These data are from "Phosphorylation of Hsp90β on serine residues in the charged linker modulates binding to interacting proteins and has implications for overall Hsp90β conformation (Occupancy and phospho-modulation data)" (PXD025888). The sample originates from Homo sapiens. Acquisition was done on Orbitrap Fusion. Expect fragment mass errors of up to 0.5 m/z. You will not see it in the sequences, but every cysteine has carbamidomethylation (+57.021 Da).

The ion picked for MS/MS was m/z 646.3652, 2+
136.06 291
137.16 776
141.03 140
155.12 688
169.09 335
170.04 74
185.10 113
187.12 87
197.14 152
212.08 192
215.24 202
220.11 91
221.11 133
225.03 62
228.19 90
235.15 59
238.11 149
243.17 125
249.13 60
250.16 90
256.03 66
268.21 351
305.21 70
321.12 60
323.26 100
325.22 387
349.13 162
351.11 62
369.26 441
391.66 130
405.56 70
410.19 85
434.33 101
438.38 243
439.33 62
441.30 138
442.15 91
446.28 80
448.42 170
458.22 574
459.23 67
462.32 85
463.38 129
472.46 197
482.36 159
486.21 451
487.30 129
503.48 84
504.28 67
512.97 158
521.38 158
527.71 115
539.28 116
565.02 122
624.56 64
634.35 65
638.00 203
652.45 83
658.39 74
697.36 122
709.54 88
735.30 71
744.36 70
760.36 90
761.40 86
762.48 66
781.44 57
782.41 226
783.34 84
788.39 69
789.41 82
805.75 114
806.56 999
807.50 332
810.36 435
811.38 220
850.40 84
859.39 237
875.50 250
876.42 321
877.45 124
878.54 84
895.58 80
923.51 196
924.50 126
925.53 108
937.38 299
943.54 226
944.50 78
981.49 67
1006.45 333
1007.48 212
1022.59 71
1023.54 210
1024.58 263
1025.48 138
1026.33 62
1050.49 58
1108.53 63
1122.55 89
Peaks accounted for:
137.16 y1-H2O
155.12 y1
221.11 b2
250.16 y2-H2O
268.21 y2
321.12 a3
349.13 b3
369.26 y3
458.22 a4
472.46 y8(2+)
482.36 y4
486.21 b4
487.30 b4 isotope
565.02 y10(2+)
697.36 b6
709.54 y6
782.41 a7
806.56 y7
807.50 y7 isotope
810.36 b7
811.38 b7 isotope
923.51 b8
924.50 b8 isotope
943.54 y8
944.50 y8 isotope
1006.45 b9-H2O
1024.58 b9
1025.48 b9 isotope
Best candidate: YGQHPNIITLK(+8)
Confidence: 99%
Could also be: none in contention
Modifications: a heavy SILAC label on K11 | Molecular formula: C53[13C]6H94N14[15N]2O16 | Theoretical neutral mass: 1290.7176 Da | Order not shown by the fragments: none